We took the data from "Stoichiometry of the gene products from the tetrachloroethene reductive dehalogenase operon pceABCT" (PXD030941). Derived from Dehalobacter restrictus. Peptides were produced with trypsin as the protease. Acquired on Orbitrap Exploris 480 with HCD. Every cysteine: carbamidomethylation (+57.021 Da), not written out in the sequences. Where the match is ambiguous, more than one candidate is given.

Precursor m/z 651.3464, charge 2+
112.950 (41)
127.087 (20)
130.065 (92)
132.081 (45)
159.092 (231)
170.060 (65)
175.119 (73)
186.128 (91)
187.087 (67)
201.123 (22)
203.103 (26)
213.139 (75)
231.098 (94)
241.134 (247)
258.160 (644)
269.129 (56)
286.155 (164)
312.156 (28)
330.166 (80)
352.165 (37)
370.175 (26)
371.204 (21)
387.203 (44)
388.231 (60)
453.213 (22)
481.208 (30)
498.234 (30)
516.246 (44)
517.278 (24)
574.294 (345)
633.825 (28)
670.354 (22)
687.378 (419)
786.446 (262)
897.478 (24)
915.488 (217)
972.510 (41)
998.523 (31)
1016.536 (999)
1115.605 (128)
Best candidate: WVTEVLGENVR (confidence 0.99)
Precursor mass error: +0.5 ppm
Bonds covered: 9 of 10
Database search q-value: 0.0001
Protein match: Single-stranded DNA-binding protein (ssb, A0A857DN77)
Species: Dehalobacter restrictus
Measured neutral mass: 1300.678 Da
Fragment assignments:
1016.536 → y9
258.160 → a2
687.378 → y6
574.294 → y5
786.446 → y7
159.092 → imm(W)
915.488 → y8
286.155 → b2
1115.605 → y10
231.098 → TE internal
330.166 → VTE internal
175.119 → y1
388.231 → y3
387.203 → b3
516.246 → b4
998.523 → y9-H2O
498.234 → b4-H2O
312.156 → VTE-H2O internal
203.103 → TE-CO internal
897.478 → y8-H2O
517.278 → y4
201.123 → VT internal
670.354 → y6-NH3
371.204 → y3-NH3